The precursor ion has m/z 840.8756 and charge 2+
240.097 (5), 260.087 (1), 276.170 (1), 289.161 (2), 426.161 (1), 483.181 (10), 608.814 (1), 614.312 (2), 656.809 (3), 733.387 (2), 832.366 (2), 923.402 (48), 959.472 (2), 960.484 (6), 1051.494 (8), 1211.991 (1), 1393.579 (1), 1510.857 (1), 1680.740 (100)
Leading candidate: (pyro)-QQEGGFKPNYMENR [0.99]
Mods: cyclisation to pyroglutamate on the N-terminus | Calculated mass: 1679.7362 Da | Matched intensity: 90% | Bonds covered: 7 of 13 | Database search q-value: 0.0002 | Protein: Paraspeckle component 1 (Pspc1, Q8R326) | Position in protein: 374-387 | Measured neutral mass: 1679.737 Da | Order not fixed by the main ion series: Q1-Q2, P8-E12, N13-R14
Assignments:
precursor: 1680.740
y7: 923.402
b5: 483.181
y8: 1051.494
b2: 240.097
y11(2+): 656.809
y2: 289.161
precursor-NH3(2+): 832.366
b4: 426.161

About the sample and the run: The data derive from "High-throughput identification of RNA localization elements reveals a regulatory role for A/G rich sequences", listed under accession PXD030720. Organism: Mus musculus. Conditions of this sample: material: RNA pull-down eluate from differentiated neuronal cell lysate; extract: desthiobiotinylated RNA affinity purification. Proteolysis was carried out with trypsin. Mass spectrometer: Q Exactive HF. Processing: isotope clusters collapsed and converted to charge 1; other peaks left as measured.